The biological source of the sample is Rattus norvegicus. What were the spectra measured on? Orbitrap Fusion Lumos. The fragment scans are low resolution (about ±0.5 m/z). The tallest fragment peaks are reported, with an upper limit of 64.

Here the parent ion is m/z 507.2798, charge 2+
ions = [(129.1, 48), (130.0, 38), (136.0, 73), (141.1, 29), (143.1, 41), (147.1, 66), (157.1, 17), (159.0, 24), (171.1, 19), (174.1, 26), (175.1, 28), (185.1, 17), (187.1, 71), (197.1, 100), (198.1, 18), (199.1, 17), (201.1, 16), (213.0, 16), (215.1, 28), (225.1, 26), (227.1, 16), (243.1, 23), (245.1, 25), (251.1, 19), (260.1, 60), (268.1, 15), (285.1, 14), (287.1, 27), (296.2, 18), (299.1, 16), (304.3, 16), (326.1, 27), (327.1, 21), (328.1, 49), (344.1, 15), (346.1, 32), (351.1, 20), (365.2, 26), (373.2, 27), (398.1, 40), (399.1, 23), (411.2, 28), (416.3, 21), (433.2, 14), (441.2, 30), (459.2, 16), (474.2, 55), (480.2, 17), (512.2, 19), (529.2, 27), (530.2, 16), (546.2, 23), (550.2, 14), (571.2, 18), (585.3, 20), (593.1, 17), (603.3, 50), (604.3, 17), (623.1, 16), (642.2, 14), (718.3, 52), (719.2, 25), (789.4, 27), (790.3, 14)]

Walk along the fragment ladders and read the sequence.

The neutral mass is 1012.545 Da for the 2+ precursor at m/z 507.2798.

The y series is read from the C-terminus and starts from water plus a proton (19.018):
y1 147.1: +128.1 = K/Q
y2 260.1: +113.0 = L/I
y3 373.2: +113.1 = L/I
y4 474.2: +101.0 = T
y5 603.3: +129.1 = E
y6 718.3: +115.0 = D
y7 789.4: +71.1 = A
Step from the final y ion to the whole peptide (MH+): 224.2 = a gap, perhaps H + S

Beginning at a proton (1.007), read the b ions from the N-terminus:
b2 225.1: +224.1 = a gap, perhaps H + S
b3 296.2: +71.1 = A
b4 411.2: +115.0 = D

So far the sequence reads <224.1>ADETLL(K/Q), with masses in place of the unread parts. Mass does not tell L from I, so L stands for either.

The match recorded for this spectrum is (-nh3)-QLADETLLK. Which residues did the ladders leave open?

The gap of 224.1 is (-nh3)-QL, calculated 224.116.
Peptide mass: 1012.544 Da (calculated).

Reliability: confident
Fragment assignments:
129.1  y1-H2O
147.1  y1
197.1  a2
225.1  b2
243.1  y2-NH3
260.1  y2
268.1  a3
296.2  b3
373.2  y3
411.2  b4
474.2  y4
585.3  y5-H2O
603.3  y5
604.3  y5 isotope
718.3  y6
719.2  y6 isotope
789.4  y7
790.3  y7 isotope